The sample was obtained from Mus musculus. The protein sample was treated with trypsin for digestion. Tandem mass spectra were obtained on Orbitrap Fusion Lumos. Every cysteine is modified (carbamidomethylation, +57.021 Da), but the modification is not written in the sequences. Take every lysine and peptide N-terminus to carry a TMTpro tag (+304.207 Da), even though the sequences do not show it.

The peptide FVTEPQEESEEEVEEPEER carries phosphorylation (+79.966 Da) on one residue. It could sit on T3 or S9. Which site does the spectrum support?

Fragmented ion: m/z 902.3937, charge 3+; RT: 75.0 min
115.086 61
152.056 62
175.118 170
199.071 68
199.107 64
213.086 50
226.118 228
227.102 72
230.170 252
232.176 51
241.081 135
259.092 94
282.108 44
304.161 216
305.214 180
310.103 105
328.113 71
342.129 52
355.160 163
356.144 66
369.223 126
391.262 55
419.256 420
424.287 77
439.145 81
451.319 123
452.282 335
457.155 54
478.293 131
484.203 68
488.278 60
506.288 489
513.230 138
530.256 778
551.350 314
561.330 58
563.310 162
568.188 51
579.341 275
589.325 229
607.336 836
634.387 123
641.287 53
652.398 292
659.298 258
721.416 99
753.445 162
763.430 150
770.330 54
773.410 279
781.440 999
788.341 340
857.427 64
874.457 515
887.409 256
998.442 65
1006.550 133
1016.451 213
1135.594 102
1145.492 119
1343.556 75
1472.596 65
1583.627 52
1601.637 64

Putting the modification on S9 matches b3 at 652.398, b4 at 781.440 and b6 at 1006.550; putting it on T3 does not. Site assignment: S9 (FVTEPQEES(ph)EEEVEEPEER).

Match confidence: almost certain
Fragment matches:
781.440,b4
530.256,y4
788.341,y6
452.282,b1
551.350,b2
652.398,b3
659.298,y5
887.409,y7
226.118,internal PQ
304.161,y2
1016.451,y8
305.214,cleaved tag
175.118,y1
355.160,internal EPQ
753.445,a4
763.430,b4-18
513.230,y4-17
241.081,internal EE-18
1006.550,b6
634.387,b3-18
1145.492,y9
1135.594,b7
259.092,internal EE
424.287,a1
1343.556,y11-98
227.102,internal EP
484.203,internal EPQE
356.144,internal EEP
1472.596,y12-98
998.442,y8-18
1601.637,y13-98
199.107,internal EP-28
770.330,y6-18
641.287,y5-18